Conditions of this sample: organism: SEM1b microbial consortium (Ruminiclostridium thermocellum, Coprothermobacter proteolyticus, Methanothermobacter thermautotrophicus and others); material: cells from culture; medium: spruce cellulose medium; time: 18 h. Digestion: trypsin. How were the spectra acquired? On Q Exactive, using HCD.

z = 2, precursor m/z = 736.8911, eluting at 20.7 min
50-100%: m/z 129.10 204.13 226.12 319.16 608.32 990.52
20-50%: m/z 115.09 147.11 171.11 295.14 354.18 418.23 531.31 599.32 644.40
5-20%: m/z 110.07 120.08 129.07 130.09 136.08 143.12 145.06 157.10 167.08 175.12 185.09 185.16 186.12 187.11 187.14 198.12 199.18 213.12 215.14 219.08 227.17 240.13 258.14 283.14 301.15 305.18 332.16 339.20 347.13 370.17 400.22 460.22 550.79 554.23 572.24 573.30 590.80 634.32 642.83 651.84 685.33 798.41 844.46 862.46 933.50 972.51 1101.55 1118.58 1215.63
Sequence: IGSPQGAW[Dioxidation]IIVDGK (0.90)
Modified residues: dioxidation on W8 | Molecular formula: C66H105N17O21 | Monoisotopic mass: 1471.7671 Da | Explained intensity: 85% | Cleavages seen: 12 of 13 | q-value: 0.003 | Organism: Coprothermobacter proteolyticus | Neutral mass: 1471.768 Da | Residues whose order the peaks leave open: I1-G2
Assigned peaks: 129.07 = internal GA, 129.10 = y1-H2O, 130.09 = y1-NH3, 143.12 = a2, 145.06 = internal GS, 147.11 = y1, 157.10 = internal SP-CO, 167.08 = internal SP-H2O, 171.11 = b2, 185.09 = internal SP, 186.12 = y2-H2O, 187.11 = y2-NH3, 198.12 = internal PQ-CO, 199.18 = internal II-CO, 204.13 = y2, 226.12 = internal PQ, 227.17 = internal II, 240.13 = b3-H2O, 258.14 = b3, 283.14 = internal PQG, 301.15 = y3-H2O, 319.16 = y3, 332.16 = internal W[Dioxidation]I, 347.13 = internal GAW[Dioxidation], 354.18 = internal PQGA, 370.17 = internal GSPQ, 400.22 = y4-H2O, 418.23 = y4, 460.22 = internal GAW[Dioxidation]I, 531.31 = y5, 550.79 = y10-H2O++, 572.24 = internal PQGAW[Dioxidation], 599.32 = y11-H2O++, 608.32 = y11++, 642.83 = y12-H2O++, 644.40 = y6, 651.84 = y12++, 685.33 = internal PQGAW[Dioxidation]I, 844.46 = y7-H2O, 862.46 = y7, 933.50 = y8, 972.51 = y9-H2O, 990.52 = y9, 1101.55 = y10-NH3, 1118.58 = y10, 1215.63 = y11